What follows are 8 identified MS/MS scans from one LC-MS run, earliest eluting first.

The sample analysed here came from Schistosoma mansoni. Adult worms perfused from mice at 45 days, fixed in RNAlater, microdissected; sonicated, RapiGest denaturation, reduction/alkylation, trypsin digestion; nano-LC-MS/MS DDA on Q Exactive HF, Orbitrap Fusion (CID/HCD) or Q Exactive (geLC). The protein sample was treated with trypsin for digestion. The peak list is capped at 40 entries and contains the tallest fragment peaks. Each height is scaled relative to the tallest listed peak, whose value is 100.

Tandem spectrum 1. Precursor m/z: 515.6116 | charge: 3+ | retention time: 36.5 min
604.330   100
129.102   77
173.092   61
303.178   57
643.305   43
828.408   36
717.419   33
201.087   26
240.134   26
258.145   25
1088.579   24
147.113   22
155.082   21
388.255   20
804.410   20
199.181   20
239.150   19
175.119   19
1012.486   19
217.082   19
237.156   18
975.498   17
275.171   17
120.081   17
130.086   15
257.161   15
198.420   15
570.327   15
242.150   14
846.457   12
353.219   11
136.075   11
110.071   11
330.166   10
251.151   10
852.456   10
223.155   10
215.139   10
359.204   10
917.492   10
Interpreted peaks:
ion	m/z
y1 +K	147.113
y2 +Q	275.171
y3 +L	388.255
y5 +SE	604.330
y6 +I	717.419
y7 +E	846.457
y8 +E	975.498
y9 +L	1088.579
b2 +AE	201.087
b5 +QKL	570.327
b7 +EE	828.408
y1-H2O	129.102
y1-NH3	130.086
y2-H2O	257.161
y2-NH3	258.145
a2	173.092
internal-SE	217.082
internal-LQ	242.150
internal-EIS	330.166
Best match: AEQKLEEISELQK 99%
PTMs: none | Chemical formula: C66H113N17O25 | Bond coverage: 9 of 12

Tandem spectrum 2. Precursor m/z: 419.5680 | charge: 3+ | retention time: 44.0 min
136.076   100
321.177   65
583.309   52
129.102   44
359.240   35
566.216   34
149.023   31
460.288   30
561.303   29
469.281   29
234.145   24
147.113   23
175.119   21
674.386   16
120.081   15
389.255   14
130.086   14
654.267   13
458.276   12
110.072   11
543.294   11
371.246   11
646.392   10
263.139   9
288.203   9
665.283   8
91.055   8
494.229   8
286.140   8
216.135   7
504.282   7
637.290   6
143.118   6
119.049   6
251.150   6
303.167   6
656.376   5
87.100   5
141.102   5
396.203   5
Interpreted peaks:
ion	m/z
y1 +K	147.113
y2 +S	234.145
y3 +S	321.177
y5 +YV	583.309
b3 +KFL	389.255
b4 +D	504.282
b5 +G	561.303
b6 +I	674.386
y1-H2O	129.102
y1-NH3	130.086
y2-H2O	216.135
y3-H2O	303.167
b3-H2O	371.246
b5-H2O	543.294
b6-H2O	656.376
a6	646.392
internal-YV	263.139
internal-LDG	286.140
F immonium	120.081
Y immonium	136.076
Best match: KFLDGIYVSSK 99%
PTMs: none | Chemical formula: C59H93N13O17 | Bond coverage: 7 of 10 | Protein's organism: Schistosoma mansoni

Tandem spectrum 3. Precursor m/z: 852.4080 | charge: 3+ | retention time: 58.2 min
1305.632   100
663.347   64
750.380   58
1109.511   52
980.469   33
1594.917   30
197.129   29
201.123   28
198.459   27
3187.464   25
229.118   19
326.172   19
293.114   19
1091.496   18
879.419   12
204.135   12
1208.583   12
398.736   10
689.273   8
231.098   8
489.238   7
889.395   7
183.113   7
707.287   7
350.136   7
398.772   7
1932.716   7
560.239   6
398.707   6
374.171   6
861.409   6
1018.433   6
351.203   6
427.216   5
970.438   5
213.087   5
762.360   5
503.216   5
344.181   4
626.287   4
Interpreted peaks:
ion	m/z
y2 +GK	204.135
y3 +F	351.203
y7	663.347
y8 +S	750.380
y9 +E	879.419
y10 +T	980.469
y11 +E	1109.511
y12 +V	1208.583
y13 +P	1305.632
b2 +EV	229.118
b6	707.287
y9-H2O	861.409
y11-H2O	1091.496
b3-H2O	374.171
b4-H2O	503.216
b5-H2O	560.239
b6-H2O	689.273
b8-H2O	889.395
b9-H2O	1018.433
a2	201.123
internal-PV	197.129
internal-TE-H2O	213.087
internal-TE	231.098
internal-YE	293.114
internal-PVE	326.172
internal-TEL	344.181
internal-YEG	350.136
internal-TPVE	427.216
Best match: EVYEGEVTELTPVETESPTGGFGK 90%
PTMs: none | Chemical formula: C112H171N25O43 | Bond coverage: 11 of 23 | Protein's organism: Schistosoma mansoni

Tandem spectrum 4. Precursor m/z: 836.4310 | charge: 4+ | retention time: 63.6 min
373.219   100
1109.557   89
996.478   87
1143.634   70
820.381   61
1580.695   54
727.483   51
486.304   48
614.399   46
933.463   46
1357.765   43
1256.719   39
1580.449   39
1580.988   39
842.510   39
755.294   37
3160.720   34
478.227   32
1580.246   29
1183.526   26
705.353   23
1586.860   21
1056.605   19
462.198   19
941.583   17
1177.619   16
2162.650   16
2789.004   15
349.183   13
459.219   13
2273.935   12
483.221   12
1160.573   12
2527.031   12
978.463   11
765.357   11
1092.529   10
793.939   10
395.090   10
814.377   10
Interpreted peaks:
ion	m/z
y3 +PTR	373.219
y4 +I	486.304
y5 +K	614.399
y6 +I	727.483
y7 +D	842.510
y8 +V	941.583
y9 +D	1056.605
y10 +S	1143.634
y11 +L	1256.719
y12 +T	1357.765
y14 +TQ	1586.860
y14++	793.939
b10	996.478
b11 +L	1109.557
b10-H2O	978.463
b11-NH3	1092.529
internal-PNYS	462.198
Best match: LKPNEGNGADLPNYSWTQTLSDVDIKIPTR 90%
PTMs: none | Chemical formula: C147H232N40O49 | Bond coverage: 13 of 29 | Protein's organism: Schistosoma mansoni

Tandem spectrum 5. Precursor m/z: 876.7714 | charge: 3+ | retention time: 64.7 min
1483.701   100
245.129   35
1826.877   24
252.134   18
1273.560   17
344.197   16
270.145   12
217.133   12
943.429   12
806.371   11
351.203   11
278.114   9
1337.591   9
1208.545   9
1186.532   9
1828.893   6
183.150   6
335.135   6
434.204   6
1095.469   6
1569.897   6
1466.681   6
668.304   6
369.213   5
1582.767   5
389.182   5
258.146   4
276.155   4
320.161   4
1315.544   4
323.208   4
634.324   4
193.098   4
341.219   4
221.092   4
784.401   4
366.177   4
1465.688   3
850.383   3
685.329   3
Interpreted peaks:
ion	m/z
y2 +EK	276.155
y5 +NMI	634.324
y7 +GD	806.371
y8 +H	943.429
y10 +GW	1186.532
y11 +S	1273.560
y13 +PI	1483.701
y14 +V	1582.767
y16 +PF	1826.877
b3 +VGY	320.161
b4 +N	434.204
y2-H2O	258.146
y6-H2O++	366.177
y13-H2O	1465.688
y13-NH3	1466.681
b7-H2O	685.329
b8-H2O	784.401
internal-GY-CO	193.098
internal-PF-CO	217.133
internal-GY	221.092
internal-PF	245.129
internal-PAT-H2O	252.134
internal-PAT	270.145
internal-YN	278.114
internal-GYN	335.135
internal-VPF	344.197
internal-PATV	369.213
Best match: VGYNPATVPFVPISGWHGDNMIEK 90%
PTMs: none | Chemical formula: C121H178N30O34S | Bond coverage: 11 of 23

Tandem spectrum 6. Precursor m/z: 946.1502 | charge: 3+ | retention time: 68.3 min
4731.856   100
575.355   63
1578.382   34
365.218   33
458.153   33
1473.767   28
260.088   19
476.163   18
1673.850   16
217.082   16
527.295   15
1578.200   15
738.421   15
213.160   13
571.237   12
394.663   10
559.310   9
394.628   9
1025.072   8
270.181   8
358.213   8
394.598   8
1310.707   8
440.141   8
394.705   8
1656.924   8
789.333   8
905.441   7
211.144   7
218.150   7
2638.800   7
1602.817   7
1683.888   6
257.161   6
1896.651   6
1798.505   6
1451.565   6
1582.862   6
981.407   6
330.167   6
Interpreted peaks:
ion	m/z
y2 +AK	218.150
y3 +F	365.218
y5 +PI	575.355
y6 +Y	738.421
b3 +SGD	260.088
b5 +TD	476.163
b8 +LAE	789.333
b5-H2O	458.153
b6-H2O	571.237
internal-TDL	330.167
internal-PIF	358.213
Best match: SGDTDLAEPIAIRPTSETIMYPIFAK 90%
PTMs: none | Chemical formula: C127H202N30O41S | Bond coverage: 7 of 25 | Protein's organism: Schistosoma mansoni

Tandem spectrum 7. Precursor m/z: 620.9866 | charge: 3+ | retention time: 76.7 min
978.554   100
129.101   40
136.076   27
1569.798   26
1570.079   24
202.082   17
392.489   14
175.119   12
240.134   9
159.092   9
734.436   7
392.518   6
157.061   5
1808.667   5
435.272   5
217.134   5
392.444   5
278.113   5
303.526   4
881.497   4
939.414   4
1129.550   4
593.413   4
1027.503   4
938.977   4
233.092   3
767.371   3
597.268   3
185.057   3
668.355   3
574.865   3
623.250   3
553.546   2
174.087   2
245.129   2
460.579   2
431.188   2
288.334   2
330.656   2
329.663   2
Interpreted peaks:
ion	m/z
y1 +R	175.119
y3 +LF	435.272
y5 +LW	734.436
y6 +F	881.497
y7 +P	978.554
b2 +SN	202.082
b2-NH3	185.057
a2	174.087
internal-PF-CO	217.134
internal-PF	245.129
internal-NY	278.113
Y immonium	136.076
W immonium	159.092
Best match: SNYNFEKPFLWLFR 90%
PTMs: none | Chemical formula: C92H125N21O21 | Bond coverage: 6 of 13 | Protein's organism: Schistosoma mansoni

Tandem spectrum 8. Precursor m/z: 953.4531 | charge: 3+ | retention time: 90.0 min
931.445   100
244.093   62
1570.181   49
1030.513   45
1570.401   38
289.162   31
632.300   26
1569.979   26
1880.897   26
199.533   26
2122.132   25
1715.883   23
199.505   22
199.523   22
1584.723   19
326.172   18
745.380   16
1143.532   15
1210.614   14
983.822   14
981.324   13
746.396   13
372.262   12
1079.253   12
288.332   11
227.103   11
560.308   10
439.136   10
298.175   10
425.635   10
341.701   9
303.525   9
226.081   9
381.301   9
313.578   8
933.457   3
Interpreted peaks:
ion	m/z
y2 +NR	289.162
y5 +EVD	632.300
y6 +I	745.380
y8 +AD	931.445
y9 +V	1030.513
y16	1880.897
b2 +DQ	244.093
b2-H2O	226.081
internal-PE	227.103
internal-VPT	298.175
internal-PEV	326.172
Best match: DQFPEVYVPTVFENYVADIEVDNR 90%
PTMs: none | Chemical formula: C130H188N30O43 | Bond coverage: 7 of 23 | Protein's organism: Schistosoma mansoni